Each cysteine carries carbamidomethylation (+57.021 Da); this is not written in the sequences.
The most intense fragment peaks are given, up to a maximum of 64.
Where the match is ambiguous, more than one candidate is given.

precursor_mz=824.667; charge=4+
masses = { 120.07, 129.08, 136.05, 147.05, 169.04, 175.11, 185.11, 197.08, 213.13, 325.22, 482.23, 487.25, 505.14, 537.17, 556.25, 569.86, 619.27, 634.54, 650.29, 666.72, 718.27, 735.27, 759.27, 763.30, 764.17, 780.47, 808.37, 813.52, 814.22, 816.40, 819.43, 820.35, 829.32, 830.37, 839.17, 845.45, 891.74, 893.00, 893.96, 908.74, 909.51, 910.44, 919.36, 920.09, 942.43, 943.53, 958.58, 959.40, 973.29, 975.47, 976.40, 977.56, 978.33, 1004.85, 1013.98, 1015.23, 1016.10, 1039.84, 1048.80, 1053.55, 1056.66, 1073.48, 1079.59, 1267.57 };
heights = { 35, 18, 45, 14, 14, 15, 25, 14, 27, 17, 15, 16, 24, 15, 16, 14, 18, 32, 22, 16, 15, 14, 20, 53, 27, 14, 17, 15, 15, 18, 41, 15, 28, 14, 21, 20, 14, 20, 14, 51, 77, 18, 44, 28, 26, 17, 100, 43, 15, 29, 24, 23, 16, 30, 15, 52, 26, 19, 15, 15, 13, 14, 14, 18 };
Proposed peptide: IGLGTHAIPDYEIVSENFHEMLPLHSFTK - 0.99
Modifications: none; Elemental formula: C151H227N37O44S; Calculated mass: 3294.6383 Da; Matched intensity: 44%; Bonds covered: 14 of 28; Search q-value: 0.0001; Taxon: Drosophila melanogaster; Order not shown by the fragments: I1-L3, G4-A7, P9-D10, S15-E20, P23-L24, S26-T28
Peak identities: 147.05 [y1] | 482.23 [y4] | 619.27 [y5] | 829.32 [y7] | 942.43 [y8] | 1073.48 [y9] | 537.17 [y9^2+] | 908.74 [y15^2+] | 958.58 [y16^2+] | 1015.23 [y17^2+] | 1079.59 [y18^2+] | 1004.85 [y26^3+] | 650.29 [b7] | 763.30 [b8] | 975.47 [b10] | 569.86 [b11^2+] | 1267.57 [b12] | 634.54 [b12^2+] | 120.07 [imm F] | 136.05 [imm Y] | 764.17 [b8 isotope] | 830.37 [y7 isotope] | 943.53 [y8 isotope]

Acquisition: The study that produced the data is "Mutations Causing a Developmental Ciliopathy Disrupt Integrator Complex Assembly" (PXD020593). The study's record names Drosophila melanogaster and Homo sapiens. Sample details: strain: S2. The protein sample was treated with trypsin for digestion. Data were collected on Orbitrap Fusion. Expect fragment mass errors of up to 0.5 m/z.